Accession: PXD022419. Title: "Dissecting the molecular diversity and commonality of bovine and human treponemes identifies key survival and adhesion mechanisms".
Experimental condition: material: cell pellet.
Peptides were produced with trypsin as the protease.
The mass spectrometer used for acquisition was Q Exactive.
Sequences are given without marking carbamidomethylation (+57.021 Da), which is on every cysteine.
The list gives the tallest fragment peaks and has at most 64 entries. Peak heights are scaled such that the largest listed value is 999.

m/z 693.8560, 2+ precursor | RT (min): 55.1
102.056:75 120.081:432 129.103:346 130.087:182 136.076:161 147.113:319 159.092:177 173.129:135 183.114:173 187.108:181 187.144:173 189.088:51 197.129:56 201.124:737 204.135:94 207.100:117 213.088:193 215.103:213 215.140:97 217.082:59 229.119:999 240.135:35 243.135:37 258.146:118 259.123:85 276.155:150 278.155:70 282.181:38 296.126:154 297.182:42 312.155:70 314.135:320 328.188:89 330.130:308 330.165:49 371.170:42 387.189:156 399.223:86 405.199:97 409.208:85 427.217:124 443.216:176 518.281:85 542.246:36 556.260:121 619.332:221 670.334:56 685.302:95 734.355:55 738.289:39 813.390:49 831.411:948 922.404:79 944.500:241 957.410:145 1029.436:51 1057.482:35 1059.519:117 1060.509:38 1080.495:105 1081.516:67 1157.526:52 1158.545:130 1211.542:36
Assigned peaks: {"y1 +K": 147.113, "y2 +E": 276.155, "y3 +E": 405.199, "y4 +L": 518.281, "y5 +T": 619.332, "y6 +D": 734.355, "y7 +P": 831.411, "y8 +L": 944.500, "y9 +D": 1059.519, "b2 +ID": 229.119, "b3 +V": 328.188, "b4 +D": 443.216, "y1-H2O": 129.103, "y1-NH3": 130.087, "y2-H2O": 258.146, "y3-H2O": 387.189, "y7-H2O": 813.390, "a2": 201.124, "DV-CO internal": 187.108, "TL-CO internal": 187.144, "DT-CO internal": 189.088, "TL-H2O internal": 197.129, "PD internal": 213.088, "DV internal": 215.103, "TL internal": 215.140, "DT internal": 217.082, "LE internal": 243.135, "PDT-H2O internal": 296.126, "DTL-H2O internal": 312.155, "PDT internal": 314.135, "DVD internal": 330.130, "DTL internal": 330.165, "LPDT internal": 427.217, "PDTLE internal": 556.260, "PDTLEE internal": 685.302, "imm. E": 102.056}
Call: IDVDLPDTLEEK
Certainty: very strong, 99%
Modified residues: none
Chemical formula: C60H99N13O24
Monoisotopic mass: 1385.6926 Da
Error: +3.5 ppm
Share of listed intensity explained: 74%
Bonds covered: 10 of 11
From protein: Dentilisin complex subunit PrcB (prcB, A0A0B7GWB1)
Position in protein: 160-171
Precursor neutral mass: 1385.697 Da